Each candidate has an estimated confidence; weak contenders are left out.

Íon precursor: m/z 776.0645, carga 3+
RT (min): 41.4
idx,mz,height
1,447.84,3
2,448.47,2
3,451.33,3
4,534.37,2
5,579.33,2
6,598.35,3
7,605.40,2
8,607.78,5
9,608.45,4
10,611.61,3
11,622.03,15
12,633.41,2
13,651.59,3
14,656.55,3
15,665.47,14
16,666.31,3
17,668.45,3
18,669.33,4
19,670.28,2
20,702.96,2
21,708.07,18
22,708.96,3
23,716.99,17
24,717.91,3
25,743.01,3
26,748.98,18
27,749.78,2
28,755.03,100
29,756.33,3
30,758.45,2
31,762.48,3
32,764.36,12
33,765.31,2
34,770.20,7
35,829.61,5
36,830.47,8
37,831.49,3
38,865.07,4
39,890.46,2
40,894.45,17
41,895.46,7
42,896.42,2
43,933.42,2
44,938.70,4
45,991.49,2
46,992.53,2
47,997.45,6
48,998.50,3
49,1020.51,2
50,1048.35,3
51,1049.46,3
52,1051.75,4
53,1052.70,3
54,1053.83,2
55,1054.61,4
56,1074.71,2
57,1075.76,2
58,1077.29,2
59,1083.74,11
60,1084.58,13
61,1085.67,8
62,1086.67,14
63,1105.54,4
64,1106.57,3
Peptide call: (tmtpro)-SLQEGATGGHSCPQAM(ox)K(tmtpro)
Assignment confidence: 99%
Modified residues: a TMTpro tag on the N-terminus, oxidation on M16 and a TMTpro tag on K17 | Backbone bonds with an ion: 10 of 16 | Species: Homo sapiens | Measured neutral mass: 2325.172 Da
Assigned peaks: b12-H2O 2+ = 708.07, b12 2+ = 716.99, y5 = 894.45, b10 2+ = 622.03, b11 2+ = 665.47, y7 = 1084.58, y7 isotope = 1085.67, y5 isotope = 895.46, y6 = 997.45, y3 = 669.33, b9 = 1105.54, b15 2+ = 865.07, y1 = 451.33, b4 = 762.48, y6 isotope = 998.50, b9 isotope = 1106.57, y2 = 598.35, y10 2+ = 668.45, b6 = 890.46, b7 = 991.49, b7 isotope = 992.53, y3 isotope = 670.28

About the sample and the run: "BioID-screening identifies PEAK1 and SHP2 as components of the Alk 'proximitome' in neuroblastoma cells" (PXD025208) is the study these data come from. Sample organism: Homo sapiens. Streptavidin pull-down of biotinylated proteins, on-bead LysC/trypsin digestion, TMTpro 16-plex labelling, high-pH reversed-phase fractionation into 5 fractions; nanoLC C18 on Orbitrap Fusion Lumos, SPS-MS3 reporter quantitation. Sample details: strain: neuroblastoma cell line expressing inducible ALK-BirA*; material: cells; extract: streptavidin pull-down of biotinylated proteins. The proteins underwent trypsin digestion. Spectra from Orbitrap Fusion Lumos, fragmentation method CID. Fragment masses are of low resolution, good to about 0.5 m/z.